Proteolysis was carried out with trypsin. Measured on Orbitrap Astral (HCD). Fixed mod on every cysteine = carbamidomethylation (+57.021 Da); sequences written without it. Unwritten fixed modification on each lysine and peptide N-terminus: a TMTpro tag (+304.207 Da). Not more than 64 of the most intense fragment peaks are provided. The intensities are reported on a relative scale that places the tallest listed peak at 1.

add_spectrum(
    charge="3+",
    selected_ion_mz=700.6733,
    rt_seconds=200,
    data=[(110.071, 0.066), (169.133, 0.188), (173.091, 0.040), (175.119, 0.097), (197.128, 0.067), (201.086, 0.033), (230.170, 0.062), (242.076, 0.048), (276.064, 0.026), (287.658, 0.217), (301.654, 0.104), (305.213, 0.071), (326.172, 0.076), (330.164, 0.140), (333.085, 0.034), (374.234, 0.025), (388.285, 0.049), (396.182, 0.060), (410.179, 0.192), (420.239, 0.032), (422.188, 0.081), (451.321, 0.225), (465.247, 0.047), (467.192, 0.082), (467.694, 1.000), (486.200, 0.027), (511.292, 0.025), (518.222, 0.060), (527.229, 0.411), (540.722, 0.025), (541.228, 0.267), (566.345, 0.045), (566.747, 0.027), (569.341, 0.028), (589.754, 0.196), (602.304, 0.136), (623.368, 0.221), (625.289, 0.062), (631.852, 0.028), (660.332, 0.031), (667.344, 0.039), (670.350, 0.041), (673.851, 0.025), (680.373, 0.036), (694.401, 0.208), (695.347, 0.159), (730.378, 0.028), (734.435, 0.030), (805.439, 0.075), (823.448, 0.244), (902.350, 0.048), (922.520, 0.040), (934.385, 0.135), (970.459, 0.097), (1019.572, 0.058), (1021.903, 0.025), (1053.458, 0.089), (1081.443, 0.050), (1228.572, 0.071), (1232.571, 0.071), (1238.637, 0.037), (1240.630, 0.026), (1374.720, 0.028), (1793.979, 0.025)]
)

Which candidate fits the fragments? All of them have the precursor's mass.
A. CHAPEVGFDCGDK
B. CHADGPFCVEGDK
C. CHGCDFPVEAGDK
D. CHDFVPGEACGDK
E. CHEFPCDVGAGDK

Result: C, CHGCDFPVEAGDK. Matches (b and y ions) = 6 for A, 6 for B, 17 for C, 6 for D and 7 for E.

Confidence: 99%
Ions assigned: y(1) at 451.32, y(2) at 566.35, y(3) at 623.37, y(4) at 694.40, y(5) at 823.45, y(6) at 922.52, y(7) at 1019.57, b(1) at 465.25, b(2) at 602.30, b(2)++ at 301.65, b(3)++ at 330.16, b(4)++ at 410.18, b(5) at 934.39, b(5)++ at 467.69, b(6) at 1081.44, b(6)++ at 541.23, b(7)++ at 589.75, y(5)-H2O at 805.44, a(6) at 1053.46, internal PV-CO at 169.13, internal EA-CO at 173.09, internal PV at 197.13, internal EA at 201.09, internal CD at 276.06, internal PVE at 326.17, internal GCD at 333.09, imm H at 110.07, cleaved tag at 305.21